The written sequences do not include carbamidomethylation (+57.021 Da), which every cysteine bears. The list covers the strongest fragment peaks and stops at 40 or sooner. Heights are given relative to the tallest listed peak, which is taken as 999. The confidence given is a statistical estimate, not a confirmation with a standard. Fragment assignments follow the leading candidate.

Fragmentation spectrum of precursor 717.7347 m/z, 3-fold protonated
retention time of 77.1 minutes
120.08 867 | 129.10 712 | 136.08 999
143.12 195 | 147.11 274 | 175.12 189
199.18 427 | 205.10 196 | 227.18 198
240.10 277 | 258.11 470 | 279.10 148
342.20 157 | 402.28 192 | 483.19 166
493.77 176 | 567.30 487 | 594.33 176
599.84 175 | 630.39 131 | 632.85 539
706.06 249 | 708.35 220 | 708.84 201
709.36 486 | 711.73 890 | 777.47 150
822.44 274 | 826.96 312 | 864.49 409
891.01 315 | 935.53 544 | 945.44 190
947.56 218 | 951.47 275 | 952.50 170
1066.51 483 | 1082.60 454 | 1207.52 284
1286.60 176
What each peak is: imm(F) (120.08) | y1 (175.12) | b2-H2O (240.10) | b2 (258.11) | y3 (402.28) | b10-H2O^2 (599.84) | y5 (630.39) | prec-H2O^3 (711.73) | y6 (777.47) | y14^2 (826.96) | y7 (864.49) | y15^2 (891.01) | y8 (935.53) | y16^2 (947.56) | y9 (1082.60)
Leading candidate: EQIKTLNNKFASFIDKVR [0.99]
Modified residues: none
Elemental formula: C97H159N27O28
Calculated monoisotopic mass: 2150.1848 Da
Order not shown by the fragments: E1-Q2, T5-K9, I14-D15, K16-V17

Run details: The sample analysed here came from Homo sapiens. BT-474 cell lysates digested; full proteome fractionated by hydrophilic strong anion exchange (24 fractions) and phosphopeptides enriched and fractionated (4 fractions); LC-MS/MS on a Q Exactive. The sample: material: cultured breast cancer cells. Cleavage enzyme: trypsin. These are HCD spectra.